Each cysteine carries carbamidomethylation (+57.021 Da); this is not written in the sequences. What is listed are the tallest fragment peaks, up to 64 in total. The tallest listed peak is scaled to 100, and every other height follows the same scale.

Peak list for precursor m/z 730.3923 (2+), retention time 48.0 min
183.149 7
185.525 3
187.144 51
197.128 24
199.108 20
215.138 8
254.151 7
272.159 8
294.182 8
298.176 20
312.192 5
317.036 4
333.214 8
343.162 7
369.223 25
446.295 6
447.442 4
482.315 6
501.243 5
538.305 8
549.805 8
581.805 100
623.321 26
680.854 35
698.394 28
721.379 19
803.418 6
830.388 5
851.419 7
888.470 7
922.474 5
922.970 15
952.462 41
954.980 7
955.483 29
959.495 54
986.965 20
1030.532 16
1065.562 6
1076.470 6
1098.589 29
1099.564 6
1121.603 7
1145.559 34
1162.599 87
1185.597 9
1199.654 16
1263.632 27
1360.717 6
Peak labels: 333.214 (y3 +SVK) | 446.295 (y4 +I) | 851.419 (y7 +EM(ox)E) | 952.462 (y8 +T) | 1065.562 (y9 +I) | 1162.599 (y10 +P) | 581.805 (y10++) | 1263.632 (y11 +T) | 1360.717 (y12 +P) | 680.854 (y12++) | 197.128 (b2 +VP) | 298.176 (b3 +T) | 888.470 (y8-CH4SO) | 1145.559 (y10-NH3) | 549.805 (y10-CH4SO++) | 1199.654 (y11-CH4SO) | 623.321 (y11-H2O++) | 698.394 (precursor-CH4SO++) | 721.379 (precursor-H2O++) | 187.144 (internal-IT-CO) | 199.108 (internal-PT) | 215.138 (internal-IT) | 294.182 (internal-TPI-H2O) | 312.192 (internal-TPI)
Proposed peptides: {"VPTPITEM(ox)EISVK": 0.99}
PTMs: oxidation on M8; Calculated monoisotopic mass: 1458.7640 Da; Precursor mass error: +4.2 ppm; Share of listed intensity explained: 67%; Bonds covered: 8 of 12; From protein: Semaphorin-3G (SEMA3G, Q9NS98); Precursor neutral mass: 1458.770 Da; Stretches of unproven order: E7-E9, S11-K13

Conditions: The sample under study is from Homo sapiens. Sample conditions: material: exosomes (extracellular vesicles) from AML blasts; clinical group: acute myeloid leukemia; method: LC-MS/MS, Q Exactive. Digestion: trypsin. The spectra were recorded with HCD fragmentation.